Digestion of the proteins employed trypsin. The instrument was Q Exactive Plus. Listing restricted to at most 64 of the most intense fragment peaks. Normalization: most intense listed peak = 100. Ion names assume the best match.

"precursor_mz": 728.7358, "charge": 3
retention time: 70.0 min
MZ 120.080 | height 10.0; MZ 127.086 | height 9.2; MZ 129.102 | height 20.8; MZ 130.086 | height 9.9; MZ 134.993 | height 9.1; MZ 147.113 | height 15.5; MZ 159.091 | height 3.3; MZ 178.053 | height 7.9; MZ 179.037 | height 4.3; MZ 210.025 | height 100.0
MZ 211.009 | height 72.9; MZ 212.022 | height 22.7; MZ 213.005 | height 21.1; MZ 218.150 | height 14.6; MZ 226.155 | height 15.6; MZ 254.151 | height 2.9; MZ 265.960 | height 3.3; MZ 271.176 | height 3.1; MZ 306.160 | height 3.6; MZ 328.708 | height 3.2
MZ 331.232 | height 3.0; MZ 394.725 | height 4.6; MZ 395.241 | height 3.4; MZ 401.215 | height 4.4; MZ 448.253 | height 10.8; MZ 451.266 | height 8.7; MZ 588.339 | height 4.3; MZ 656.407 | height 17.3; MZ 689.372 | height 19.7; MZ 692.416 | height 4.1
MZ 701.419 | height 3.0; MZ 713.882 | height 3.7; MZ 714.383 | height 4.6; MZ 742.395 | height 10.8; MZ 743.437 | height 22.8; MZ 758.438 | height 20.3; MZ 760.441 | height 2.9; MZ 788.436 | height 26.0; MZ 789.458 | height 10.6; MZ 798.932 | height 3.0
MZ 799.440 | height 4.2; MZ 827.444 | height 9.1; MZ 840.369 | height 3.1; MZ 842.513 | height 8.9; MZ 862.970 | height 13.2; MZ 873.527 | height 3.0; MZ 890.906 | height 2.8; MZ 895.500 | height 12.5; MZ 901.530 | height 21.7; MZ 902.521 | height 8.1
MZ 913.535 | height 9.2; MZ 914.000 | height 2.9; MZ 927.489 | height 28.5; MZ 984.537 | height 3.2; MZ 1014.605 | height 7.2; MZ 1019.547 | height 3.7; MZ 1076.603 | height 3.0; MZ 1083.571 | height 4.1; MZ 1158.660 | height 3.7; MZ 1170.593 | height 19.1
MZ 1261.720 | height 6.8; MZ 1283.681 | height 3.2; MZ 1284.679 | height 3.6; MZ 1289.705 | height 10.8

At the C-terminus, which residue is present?
Lysine, symbol K.

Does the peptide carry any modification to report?
No.

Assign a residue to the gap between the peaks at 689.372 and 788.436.
gap=99.064; residue=valine (V); residue mass=99.068

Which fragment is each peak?
b18++ at 927.489; b7+ at 788.436; b8+ at 901.530; y1-H2O+ at 129.102; y8+ at 758.438; b6+ at 689.372; y12+ at 1170.593; y1+ at 147.113; y2+ at 218.150; b17++ at 862.970; y9+ at 895.500; b12+ at 1289.705; b14++ at 742.395; y9++ at 448.253; Imm-F at 120.080; y1-NH3+ at 130.086; b2-NH3++ at 127.086; b16++ at 827.444; b8++ at 451.266; b9+ at 1014.605; b13++ 13C at 714.383; b7++ at 394.725; y6+ at 588.339; b15++ 13C at 799.440; y11+ at 1083.571; b13++ at 713.882; b11+ at 1158.660; b20++ at 1019.547; y13+ 13C at 1284.679; y13+ at 1283.681; b15++ at 798.932; y3+ at 331.232; a8+ at 873.527; y7+ at 701.419; a7+ at 760.441

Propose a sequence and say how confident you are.
RLFASNVLISGMHGLGAEIAK
Posterior probability: 0.99

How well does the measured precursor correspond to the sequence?
The expected m/z is 728.7368, making the error -1.3 ppm.

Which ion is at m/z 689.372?
The ion b6+ gives the peak at m/z 689.372; it corresponds to the first 6 residues (RLFASN), charge 1+.

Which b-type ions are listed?
b6, b7, b8, b9, b11, b12, b13, b14, b15, b16, b17, b18 and b20.